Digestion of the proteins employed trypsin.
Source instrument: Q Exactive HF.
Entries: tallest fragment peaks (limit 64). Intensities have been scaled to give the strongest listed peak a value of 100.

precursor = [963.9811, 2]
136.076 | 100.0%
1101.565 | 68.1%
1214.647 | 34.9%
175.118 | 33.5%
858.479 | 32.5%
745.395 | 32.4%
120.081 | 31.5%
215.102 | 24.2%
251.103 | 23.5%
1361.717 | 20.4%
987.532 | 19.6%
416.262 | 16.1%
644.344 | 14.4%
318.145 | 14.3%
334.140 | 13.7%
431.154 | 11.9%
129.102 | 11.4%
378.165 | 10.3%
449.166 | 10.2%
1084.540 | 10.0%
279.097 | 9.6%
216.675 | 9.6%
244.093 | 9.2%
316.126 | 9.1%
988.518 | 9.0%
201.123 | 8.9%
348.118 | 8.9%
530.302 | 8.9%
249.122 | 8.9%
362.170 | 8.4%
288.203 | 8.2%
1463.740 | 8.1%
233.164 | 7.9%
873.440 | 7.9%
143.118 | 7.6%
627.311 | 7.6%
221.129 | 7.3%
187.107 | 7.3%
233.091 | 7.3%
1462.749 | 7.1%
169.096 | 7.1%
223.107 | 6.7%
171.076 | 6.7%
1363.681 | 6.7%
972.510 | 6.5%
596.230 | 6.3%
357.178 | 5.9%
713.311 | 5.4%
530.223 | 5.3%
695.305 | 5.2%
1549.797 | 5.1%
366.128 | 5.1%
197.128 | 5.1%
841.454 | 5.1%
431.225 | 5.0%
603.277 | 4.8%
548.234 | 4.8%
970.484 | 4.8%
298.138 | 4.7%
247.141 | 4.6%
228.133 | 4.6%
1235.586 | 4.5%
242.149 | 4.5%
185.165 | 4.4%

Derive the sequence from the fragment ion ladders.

Since the precursor at m/z 963.9811 has charge 2+, its neutral mass is 1925.948 Da.

y fragments, read from the C-terminus, starting with one water and one proton (19.018):
y1 175.118: +156.100 = R
y2 288.203: +113.085 = L/I
y3 416.262: +128.059 = Q
y4 530.302: +114.040 = N
y5 644.344: +114.042 = N
y6 745.395: +101.051 = T
y7 858.479: +113.084 = L/I
y9 1101.565: +243.086 = a gap (could be D + Q, or E + N, or G + W, in either order)
y10 1214.647: +113.082 = L/I
y11 1361.717: +147.070 = F
y13 1549.797: +188.080 = a gap (could be G + M, or S + T, in either order)
Intact peptide (MH+) less the final y ion: 377.16 = a stretch that the mass alone does not identify

b series, N-terminal end first, starting from the mass of a proton (1.007):
b2 215.102: +214.095 = a gap (could be D + V, in either order)
b3 378.165: +163.063 = Y
b ion 713.311: +335.146 = a stretch that the mass alone does not identify

What the steps support is {214.095}Y{188.080}FL{243.086}LTNNQLR; they leave the rest open. L stands for leucine or isoleucine, which have the same mass.

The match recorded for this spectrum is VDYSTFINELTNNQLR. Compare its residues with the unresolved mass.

- VD: calculated 214.095, observed 214.095
- ST: calculated 188.080, observed 188.080
- NE: calculated 243.086, observed 243.086
The whole peptide comes to 1925.948 Da, against 1925.948 measured.

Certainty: confident, 99%
Fragment ions:
immonium F 120.081
immonium Y 136.076
y1 175.118
a2 187.107
b2 215.102
internal TF-CO 221.129
internal YS-CO 223.107
internal IN 228.133
internal YS-H2O 233.091
internal QL 242.149
internal NE 244.093
internal TF 249.122
internal YS 251.103
internal DY 279.097
y2 288.203
internal DYS-H2O 348.118
internal INE 357.178
internal DYS 366.128
b3 378.165
y3 416.262
y4 530.302
b5-H2O 548.234
y5 644.344
b6-H2O 695.305
b6 713.311
y6 745.395
y7-NH3 841.454
y7 858.479
y9-NH3 1084.540
y9 1101.565
y10 1214.647
y11 1361.717
y13 1549.797